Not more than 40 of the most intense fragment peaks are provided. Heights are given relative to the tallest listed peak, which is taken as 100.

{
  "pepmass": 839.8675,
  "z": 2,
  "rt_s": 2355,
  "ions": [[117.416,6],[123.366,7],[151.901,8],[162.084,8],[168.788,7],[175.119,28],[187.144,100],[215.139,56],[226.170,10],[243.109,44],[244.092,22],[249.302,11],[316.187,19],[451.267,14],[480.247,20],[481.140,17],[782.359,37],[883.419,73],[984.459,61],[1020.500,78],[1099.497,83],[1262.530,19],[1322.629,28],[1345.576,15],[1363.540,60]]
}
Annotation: 175.12 [y1], 451.27 [y3], 782.36 [y6], 883.42 [y7], 984.46 [y8], 1099.50 [y9], 1262.53 [y10]
Likeliest peptide: [Acetyl]-ITC[Carbamidomethyl]YDTTSDEYLR, probability 0.99
Modifications: acetylation on the N-terminus and carbamidomethylation on C3 | Chemical formula: C71H107N17O28S | Calculated mass: 1677.7192 Da | Observed mass: 1677.720 Da | Stretches of unproven order: I1-C3, S8-E10, Y11-L12

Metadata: In terms of species, the sample is from Homo sapiens. The fragmentation method was HCD.